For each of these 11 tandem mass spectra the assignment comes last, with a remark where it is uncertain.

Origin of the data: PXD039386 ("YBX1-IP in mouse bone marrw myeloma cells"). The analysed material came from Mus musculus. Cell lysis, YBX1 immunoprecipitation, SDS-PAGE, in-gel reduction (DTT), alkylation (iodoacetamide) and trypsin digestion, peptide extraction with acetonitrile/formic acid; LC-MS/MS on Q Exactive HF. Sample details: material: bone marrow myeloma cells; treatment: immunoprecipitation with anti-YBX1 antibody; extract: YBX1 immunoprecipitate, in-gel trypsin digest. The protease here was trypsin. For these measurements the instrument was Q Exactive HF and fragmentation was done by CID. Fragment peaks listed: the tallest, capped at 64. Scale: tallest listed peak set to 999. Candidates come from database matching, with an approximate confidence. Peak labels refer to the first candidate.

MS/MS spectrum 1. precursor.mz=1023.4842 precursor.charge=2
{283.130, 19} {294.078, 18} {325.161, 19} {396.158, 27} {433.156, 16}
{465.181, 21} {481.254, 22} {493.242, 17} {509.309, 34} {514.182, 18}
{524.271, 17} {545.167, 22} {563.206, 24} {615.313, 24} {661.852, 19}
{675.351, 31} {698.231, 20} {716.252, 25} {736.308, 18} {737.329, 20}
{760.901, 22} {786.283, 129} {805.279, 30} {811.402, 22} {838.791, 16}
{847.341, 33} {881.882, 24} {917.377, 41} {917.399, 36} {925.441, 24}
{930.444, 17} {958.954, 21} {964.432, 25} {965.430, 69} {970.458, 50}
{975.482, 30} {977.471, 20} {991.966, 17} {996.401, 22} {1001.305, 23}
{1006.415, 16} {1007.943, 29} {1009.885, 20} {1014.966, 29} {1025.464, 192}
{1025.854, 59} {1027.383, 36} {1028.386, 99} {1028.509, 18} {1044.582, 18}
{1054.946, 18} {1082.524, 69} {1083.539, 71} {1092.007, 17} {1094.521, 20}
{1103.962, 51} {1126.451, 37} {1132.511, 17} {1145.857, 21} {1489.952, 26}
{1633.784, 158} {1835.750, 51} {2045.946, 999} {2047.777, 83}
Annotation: 509.309 y5 | 493.242 y9++ | 1082.524 y10 | 1633.784 y15 | 930.444 y17++ | 958.954 y18++ | 736.308 b7 | 964.432 b9 | 847.341 b8-H2O | 1014.966 precursor-NH3++ | 2045.946 precursor
Candidates:
* EGPEPPEEVPPPTT[Phospho]PPAPK, probability 60%
* EGPEPPEEVPPPT[Phospho]TPPAPK, probability 15%
Too few site-determining ions to place the modification firmly.

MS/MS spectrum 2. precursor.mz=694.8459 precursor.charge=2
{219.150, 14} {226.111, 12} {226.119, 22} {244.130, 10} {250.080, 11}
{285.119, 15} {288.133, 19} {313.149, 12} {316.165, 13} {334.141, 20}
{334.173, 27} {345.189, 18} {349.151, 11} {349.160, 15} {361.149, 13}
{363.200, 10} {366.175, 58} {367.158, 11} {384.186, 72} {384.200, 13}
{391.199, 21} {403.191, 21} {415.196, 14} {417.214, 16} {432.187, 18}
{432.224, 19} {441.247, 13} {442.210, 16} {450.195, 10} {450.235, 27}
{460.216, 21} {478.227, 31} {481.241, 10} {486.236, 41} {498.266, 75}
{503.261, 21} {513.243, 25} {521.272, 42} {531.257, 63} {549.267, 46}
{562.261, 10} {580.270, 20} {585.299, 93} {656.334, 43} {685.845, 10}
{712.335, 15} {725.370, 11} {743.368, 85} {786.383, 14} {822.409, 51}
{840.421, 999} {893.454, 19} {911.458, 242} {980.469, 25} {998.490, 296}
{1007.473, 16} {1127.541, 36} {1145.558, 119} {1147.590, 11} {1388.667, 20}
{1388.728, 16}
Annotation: 441.247 y4 | 498.266 y5 | 585.299 y6 | 656.334 y7 | 743.368 y8 | 840.421 y9 | 911.458 y10 | 998.490 y11 | 1145.558 y12 | 244.130 b3 | 391.199 b4 | 478.227 b5 | 549.267 b6 | 481.241 y5-NH3 | 822.409 y9-H2O | 893.454 y10-H2O | 1127.541 y12-H2O | 226.119 b3-H2O | 460.216 b5-H2O | 531.257 b6-H2O | 786.383 b9-H2O | 363.200 a4 | 450.235 a5 | 521.272 a6 | 685.845 precursor-H2O++ | 316.165 internal SVF-H2O | 334.173 internal SVF
Candidates:
* GSVFSAPSASGT[Dehydrated]PNK, probability 85%
Formula: C60H93N17O21
Backbone bonds with an ion: 9 of 14
Protein's organism: Mus musculus

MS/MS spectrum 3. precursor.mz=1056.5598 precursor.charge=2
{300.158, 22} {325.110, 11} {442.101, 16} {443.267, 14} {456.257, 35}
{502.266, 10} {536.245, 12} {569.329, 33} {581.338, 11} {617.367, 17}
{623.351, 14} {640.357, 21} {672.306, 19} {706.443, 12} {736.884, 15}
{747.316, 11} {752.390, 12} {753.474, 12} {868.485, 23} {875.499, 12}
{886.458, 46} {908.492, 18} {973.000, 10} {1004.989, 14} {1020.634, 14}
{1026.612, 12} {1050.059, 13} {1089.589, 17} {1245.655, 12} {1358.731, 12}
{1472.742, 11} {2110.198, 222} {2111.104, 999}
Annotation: 617.367 y5 | 908.492 y7 | 736.884 y12++ | 300.158 b2 | 569.329 b5 | 868.485 b8
Candidates:
* [Carbamidomethyl]-LEGVLAEVAQHYQDTLIR, probability 20%
* LE[Carbamidomethyl]GVLAEVAQHYQDTLIR, probability 15%
Too few site-determining ions to place the modification firmly.

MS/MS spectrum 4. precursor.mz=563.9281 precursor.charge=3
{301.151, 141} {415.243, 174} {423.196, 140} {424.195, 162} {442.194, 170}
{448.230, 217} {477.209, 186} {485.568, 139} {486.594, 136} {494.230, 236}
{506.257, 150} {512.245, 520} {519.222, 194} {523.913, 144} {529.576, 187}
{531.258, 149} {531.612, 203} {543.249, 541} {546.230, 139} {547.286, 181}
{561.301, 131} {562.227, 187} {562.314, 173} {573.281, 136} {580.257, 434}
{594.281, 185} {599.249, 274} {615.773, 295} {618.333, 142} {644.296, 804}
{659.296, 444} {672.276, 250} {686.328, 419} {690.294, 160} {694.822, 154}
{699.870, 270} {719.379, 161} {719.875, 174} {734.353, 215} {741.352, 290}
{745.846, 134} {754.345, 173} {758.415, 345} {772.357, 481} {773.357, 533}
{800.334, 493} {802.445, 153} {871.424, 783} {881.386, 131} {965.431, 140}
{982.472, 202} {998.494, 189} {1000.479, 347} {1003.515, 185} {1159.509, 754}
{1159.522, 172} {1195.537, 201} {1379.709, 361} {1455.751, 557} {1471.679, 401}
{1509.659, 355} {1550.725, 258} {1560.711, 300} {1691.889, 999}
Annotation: 543.249 y5 | 644.296 y6 | 772.357 y7 | 871.424 y8 | 1159.522 y10 | 580.257 y10++ | 615.773 y11++ | 659.296 y12++ | 694.822 y13++ | 1560.711 y15 | 301.151 b3 | 690.294 b7 | 754.345 y7-H2O | 982.472 y9-NH3 | 1471.679 y14-H2O | 442.194 b5-NH3 | 512.245 b6-H2O | 672.276 b7-H2O | 800.334 b8-H2O | 773.357 y7 isotope
Candidates:
* QATASAC[Carbamidomethyl]QVQTGSDHK at M+1, probability 99%
Formula: C66H109N23O27S
Backbone bonds with an ion: 10 of 15
Protein's organism: Mus musculus

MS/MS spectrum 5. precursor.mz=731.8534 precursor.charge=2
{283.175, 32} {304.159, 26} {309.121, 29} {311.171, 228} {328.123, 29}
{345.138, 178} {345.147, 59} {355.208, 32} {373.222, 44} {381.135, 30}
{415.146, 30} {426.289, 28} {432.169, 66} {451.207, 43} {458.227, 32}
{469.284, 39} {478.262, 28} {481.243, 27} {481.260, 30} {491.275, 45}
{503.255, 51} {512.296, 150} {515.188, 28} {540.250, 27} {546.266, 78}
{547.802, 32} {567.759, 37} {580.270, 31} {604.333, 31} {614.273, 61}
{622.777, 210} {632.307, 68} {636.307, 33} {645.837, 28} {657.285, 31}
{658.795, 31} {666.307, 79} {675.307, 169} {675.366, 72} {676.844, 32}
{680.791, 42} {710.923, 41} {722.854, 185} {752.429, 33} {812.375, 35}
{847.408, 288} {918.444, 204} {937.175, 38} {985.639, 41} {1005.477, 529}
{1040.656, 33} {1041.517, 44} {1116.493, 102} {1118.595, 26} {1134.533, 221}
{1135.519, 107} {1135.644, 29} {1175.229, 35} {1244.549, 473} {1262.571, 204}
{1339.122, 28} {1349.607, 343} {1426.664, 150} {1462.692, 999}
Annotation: 512.296 y4 | 675.366 y5 | 847.408 y7 | 918.444 y8 | 1005.477 y9 | 1134.533 y10 | 567.759 y10++ | 1262.571 y11 | 1349.607 y12 | 675.307 y12++ | 458.227 b4 | 451.207 y8-NH3++ | 1116.493 y10-H2O | 1244.549 y11-H2O | 622.777 y11-H2O++ | 666.307 y12-H2O++ | 311.171 b3-H2O | 722.854 precursor-H2O++ | 1462.692 precursor
Candidates:
* LSQESADGYSHLR, probability 99%
Formula: C61H95N19O23
Backbone bonds with an ion: 8 of 12
Protein's organism: Mus musculus

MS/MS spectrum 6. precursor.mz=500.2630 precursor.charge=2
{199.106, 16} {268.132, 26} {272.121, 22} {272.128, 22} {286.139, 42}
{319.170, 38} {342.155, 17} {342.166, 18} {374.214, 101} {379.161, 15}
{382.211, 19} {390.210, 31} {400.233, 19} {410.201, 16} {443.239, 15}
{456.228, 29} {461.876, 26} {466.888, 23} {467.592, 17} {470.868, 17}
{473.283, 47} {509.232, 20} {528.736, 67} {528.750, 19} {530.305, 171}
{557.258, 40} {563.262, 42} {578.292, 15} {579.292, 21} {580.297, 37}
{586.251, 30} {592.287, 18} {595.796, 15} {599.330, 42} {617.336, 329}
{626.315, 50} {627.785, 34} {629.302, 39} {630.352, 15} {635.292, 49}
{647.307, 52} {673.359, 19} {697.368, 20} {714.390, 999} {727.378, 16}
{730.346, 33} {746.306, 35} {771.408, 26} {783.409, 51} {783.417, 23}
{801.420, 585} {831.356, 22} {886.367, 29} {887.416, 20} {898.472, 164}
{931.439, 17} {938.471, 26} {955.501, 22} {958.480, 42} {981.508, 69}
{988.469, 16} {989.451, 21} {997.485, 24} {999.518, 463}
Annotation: 374.214 y4 | 473.283 y5 | 530.305 y6 | 617.336 y7 | 714.390 y8 | 801.420 y9 | 898.472 y10 | 199.106 b2 | 286.139 b3 | 626.315 b7 | 599.330 y7-H2O | 697.368 y8-NH3 | 783.409 y9-H2O | 268.132 b3-H2O | 509.232 b6-H2O | 999.518 precursor
Candidates:
* TPSPSGVAAGR, probability 99%
Formula: C41H70N14O15
Backbone bonds with an ion: 7 of 10
Protein's organism: Mus musculus

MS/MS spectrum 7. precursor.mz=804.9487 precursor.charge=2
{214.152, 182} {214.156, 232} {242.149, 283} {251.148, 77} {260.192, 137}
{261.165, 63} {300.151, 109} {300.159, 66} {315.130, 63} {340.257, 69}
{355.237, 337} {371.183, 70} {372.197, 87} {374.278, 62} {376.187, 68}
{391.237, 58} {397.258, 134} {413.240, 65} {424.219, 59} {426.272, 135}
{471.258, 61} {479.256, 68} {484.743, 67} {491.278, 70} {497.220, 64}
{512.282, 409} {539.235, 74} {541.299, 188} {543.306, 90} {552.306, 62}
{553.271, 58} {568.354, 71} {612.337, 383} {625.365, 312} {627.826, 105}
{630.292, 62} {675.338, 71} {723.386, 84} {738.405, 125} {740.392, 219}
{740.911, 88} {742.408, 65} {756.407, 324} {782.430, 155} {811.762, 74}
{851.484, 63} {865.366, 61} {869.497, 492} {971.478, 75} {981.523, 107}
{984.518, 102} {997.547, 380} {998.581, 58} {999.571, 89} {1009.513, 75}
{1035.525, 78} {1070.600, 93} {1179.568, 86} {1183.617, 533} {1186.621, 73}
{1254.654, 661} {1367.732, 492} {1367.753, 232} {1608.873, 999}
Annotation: 260.192 y2 | 397.258 y3 | 512.282 y4 | 625.365 y5 | 756.407 y6 | 869.497 y7 | 997.547 y8 | 1183.617 y10 | 1254.654 y11 | 627.826 y11++ | 1367.732 y12 | 740.911 y13++ | 242.149 b2 | 355.237 b3 | 426.272 b4 | 541.299 b5 | 612.337 b6 | 740.392 b7 | 984.518 b9 | 675.338 b12++ | 738.405 y6-H2O | 851.484 y7-H2O | 723.386 b13-NH3++ | 214.156 a2 | 1608.873 precursor | 251.148 internal HL | 315.130 internal DAQ | 413.240 internal LLAD | 497.220 internal MLDH
Candidates:
* [Carbamidomethyl]-ALLADAQIMLDHLK, probability 90%
Formula: C71H121N19O21S
Backbone bonds with an ion: 12 of 13
Protein's organism: Mus musculus

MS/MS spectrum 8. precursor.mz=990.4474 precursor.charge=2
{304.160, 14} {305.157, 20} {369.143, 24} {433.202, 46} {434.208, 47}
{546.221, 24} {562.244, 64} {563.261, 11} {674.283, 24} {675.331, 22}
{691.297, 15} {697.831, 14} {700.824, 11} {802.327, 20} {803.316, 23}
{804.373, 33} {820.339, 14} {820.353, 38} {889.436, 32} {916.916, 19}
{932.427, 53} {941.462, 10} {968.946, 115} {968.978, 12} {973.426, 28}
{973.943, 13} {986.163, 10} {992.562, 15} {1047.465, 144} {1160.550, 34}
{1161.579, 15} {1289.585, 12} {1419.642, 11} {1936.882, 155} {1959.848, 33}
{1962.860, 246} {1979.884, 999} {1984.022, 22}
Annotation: 304.160 y2 | 433.202 y3 | 562.244 y4 | 675.331 y5 | 804.373 y6 | 932.427 y7 | 1047.465 y8 | 1160.550 y9 | 1289.585 y10 | 916.916 y14++ | 305.157 b2 | 434.208 b3 | 691.297 b5 | 820.353 b6 | 546.221 b4-NH3 | 674.283 b5-NH3 | 802.327 b6-H2O | 803.316 b6-NH3 | 700.824 b11-H2O++ | 1979.884 precursor
Candidates:
* FR[Deamidated]EEQELDQELEEER, probability 90%
Formula: C82H126N22O35
Backbone bonds with an ion: 12 of 14
Protein's organism: Mus musculus

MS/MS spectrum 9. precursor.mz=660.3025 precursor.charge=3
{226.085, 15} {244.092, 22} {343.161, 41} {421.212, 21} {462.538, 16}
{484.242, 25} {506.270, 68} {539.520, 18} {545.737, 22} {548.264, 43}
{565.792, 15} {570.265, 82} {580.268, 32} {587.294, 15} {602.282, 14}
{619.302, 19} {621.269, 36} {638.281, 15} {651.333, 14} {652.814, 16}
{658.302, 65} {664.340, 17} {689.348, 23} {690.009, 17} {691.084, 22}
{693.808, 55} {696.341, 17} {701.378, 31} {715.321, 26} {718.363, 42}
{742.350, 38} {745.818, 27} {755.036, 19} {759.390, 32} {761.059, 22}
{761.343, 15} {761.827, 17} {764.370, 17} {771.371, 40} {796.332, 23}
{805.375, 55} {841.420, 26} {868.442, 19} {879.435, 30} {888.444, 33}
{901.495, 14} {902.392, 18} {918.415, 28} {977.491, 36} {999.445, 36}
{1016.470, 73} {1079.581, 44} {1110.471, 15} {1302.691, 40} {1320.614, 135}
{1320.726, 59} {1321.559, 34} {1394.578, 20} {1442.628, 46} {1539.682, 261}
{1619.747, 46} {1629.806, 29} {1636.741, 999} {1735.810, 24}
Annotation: 548.264 y5 | 742.350 y6 | 841.420 y7 | 421.212 y7++ | 580.268 y10++ | 1442.628 y13 | 1539.682 y14 | 1636.741 y15 | 1735.810 y16 | 244.092 b2 | 343.161 b3 | 761.343 y14-H2O++ | 761.827 y14-NH3++ | 226.085 b2-H2O
Candidates:
* ENVPPGPEAC[Carbamidomethyl]SVH[Carbamidomethyl]QEGSK, probability 40%

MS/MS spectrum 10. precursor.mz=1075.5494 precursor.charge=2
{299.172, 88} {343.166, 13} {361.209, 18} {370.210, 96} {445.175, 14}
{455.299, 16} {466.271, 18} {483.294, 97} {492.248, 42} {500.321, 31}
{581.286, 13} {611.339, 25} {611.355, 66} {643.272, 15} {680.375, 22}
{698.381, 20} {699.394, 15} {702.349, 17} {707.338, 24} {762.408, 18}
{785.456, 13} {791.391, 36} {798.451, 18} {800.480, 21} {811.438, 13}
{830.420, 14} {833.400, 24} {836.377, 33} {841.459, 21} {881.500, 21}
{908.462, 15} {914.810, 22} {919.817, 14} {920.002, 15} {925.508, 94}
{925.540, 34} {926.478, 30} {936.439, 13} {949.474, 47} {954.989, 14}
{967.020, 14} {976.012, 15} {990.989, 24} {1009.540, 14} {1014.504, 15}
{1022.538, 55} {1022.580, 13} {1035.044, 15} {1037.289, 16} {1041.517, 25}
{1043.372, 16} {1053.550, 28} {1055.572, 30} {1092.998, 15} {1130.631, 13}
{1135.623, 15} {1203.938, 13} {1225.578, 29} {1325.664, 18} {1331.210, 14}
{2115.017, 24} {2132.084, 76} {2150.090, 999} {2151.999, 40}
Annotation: 361.209 y3 | 492.248 y4 | 707.338 y6 | 836.377 y7 | 949.474 y8 | 1225.578 y10 | 926.478 y16++ | 299.172 b2 | 370.210 b3 | 483.294 b4 | 611.355 b5 | 698.381 b6 | 925.508 b8 | 466.271 b4-NH3 | 680.375 b6-H2O | 455.299 a4 | 2150.090 precursor
Candidates:
* [Carbamidomethyl]-LQALQSQVEFLEQSMVDK, probability 70%

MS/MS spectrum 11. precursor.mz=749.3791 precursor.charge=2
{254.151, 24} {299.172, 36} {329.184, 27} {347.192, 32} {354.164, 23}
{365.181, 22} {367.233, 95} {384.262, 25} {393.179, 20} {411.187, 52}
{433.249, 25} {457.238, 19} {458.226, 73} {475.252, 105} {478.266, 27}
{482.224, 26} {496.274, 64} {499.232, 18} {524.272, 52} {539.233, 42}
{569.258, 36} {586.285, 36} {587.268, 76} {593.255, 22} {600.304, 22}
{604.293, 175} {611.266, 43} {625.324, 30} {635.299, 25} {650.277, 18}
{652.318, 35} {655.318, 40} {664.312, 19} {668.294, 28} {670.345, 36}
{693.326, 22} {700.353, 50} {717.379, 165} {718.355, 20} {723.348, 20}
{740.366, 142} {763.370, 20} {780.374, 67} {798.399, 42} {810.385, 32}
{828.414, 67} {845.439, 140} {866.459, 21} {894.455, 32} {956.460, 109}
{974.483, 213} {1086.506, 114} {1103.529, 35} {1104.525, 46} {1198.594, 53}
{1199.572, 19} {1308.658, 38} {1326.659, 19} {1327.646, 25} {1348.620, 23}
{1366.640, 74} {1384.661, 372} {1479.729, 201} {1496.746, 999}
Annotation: none
Candidates: no reliable match